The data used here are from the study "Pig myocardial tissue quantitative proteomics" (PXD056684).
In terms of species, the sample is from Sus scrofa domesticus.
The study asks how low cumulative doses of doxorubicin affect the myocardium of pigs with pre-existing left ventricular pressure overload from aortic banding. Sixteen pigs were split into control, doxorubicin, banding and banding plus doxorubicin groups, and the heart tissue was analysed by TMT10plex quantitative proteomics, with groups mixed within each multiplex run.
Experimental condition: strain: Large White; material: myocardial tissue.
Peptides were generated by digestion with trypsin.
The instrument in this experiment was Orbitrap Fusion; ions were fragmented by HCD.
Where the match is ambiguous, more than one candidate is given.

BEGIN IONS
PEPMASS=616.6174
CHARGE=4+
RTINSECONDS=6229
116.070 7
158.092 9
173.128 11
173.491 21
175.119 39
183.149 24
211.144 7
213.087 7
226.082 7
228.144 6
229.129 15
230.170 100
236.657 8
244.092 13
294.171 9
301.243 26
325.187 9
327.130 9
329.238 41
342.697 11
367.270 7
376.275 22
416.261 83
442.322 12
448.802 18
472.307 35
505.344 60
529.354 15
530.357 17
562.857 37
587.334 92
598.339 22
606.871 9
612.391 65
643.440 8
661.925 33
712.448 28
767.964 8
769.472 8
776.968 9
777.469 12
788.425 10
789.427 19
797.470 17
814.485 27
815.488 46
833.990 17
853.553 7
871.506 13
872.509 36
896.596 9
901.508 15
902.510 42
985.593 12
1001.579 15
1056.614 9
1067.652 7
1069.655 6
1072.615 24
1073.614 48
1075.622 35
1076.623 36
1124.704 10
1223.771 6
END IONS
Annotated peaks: 376.28 [y(1) +K(tmt)], 367.27 [y(2)++ +K(tmt)], 896.60 [y(3) +Y], 448.80 [y(3)++], 505.34 [y(4)++ +L], 1124.70 [y(5) +D], 562.86 [y(5)++], 1223.77 [y(6) +V], 612.39 [y(6)++], 661.93 [y(7)++ +V], 712.45 [y(8)++ +T], 776.97 [y(9)++ +E], 833.99 [y(10)++ +N], 472.31 [b(2) +NK(tmt)], 236.66 [b(2)++], 587.33 [b(3) +D], 294.17 [b(3)++], 342.70 [b(4)++ +P], 797.47 [b(5) +L], 767.96 [y(9)-H2O++], 228.14 [b(2)-NH3++], 769.47 [a(5)], 325.19 [int(PLN)], 230.17 [intact tag], 777.47 [y(9)++ iso1]
Sequence: NK(tmt)DPLNETVVDLYK(tmt)K(tmt) [very high]
Precursor mass error: +2.1 ppm; Explained intensity: 44%; Bond coverage: 13 of 14; Order not fixed by the main ion series: N1-K2